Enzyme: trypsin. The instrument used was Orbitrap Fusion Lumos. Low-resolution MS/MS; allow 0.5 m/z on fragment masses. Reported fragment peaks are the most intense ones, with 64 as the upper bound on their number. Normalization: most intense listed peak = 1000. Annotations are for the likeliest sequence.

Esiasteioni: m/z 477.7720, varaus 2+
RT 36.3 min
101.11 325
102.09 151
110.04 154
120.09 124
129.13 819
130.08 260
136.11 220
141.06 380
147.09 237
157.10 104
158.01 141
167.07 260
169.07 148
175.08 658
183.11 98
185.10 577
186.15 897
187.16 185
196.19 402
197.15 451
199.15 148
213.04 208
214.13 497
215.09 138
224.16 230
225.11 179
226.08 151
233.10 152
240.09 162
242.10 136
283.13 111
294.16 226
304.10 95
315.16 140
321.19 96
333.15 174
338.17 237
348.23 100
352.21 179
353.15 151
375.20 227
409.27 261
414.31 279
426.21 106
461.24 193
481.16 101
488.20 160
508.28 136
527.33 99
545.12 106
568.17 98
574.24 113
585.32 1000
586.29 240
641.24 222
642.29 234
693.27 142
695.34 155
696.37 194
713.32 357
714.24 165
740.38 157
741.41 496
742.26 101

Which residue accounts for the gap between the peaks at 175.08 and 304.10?
The spacing comes out at 129.02. That corresponds to glutamate (E), residue mass 129.04.

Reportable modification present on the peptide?
Nope.

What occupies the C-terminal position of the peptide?
R (arginine).

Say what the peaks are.
y1 +R: 175.08
y2 +E: 304.10
y3 +A: 375.20
y4 +I: 488.20
y5 +P: 585.32
y6 +Q: 713.32
b2 +QI: 242.10
y1-H2O: 157.10
b2-H2O: 224.16
b3-H2O: 352.21
a1: 101.11
a2: 214.13
y5 isotope: 586.29
y6 isotope: 714.24

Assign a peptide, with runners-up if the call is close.
QIQPIAER
Confidence in the match: near certain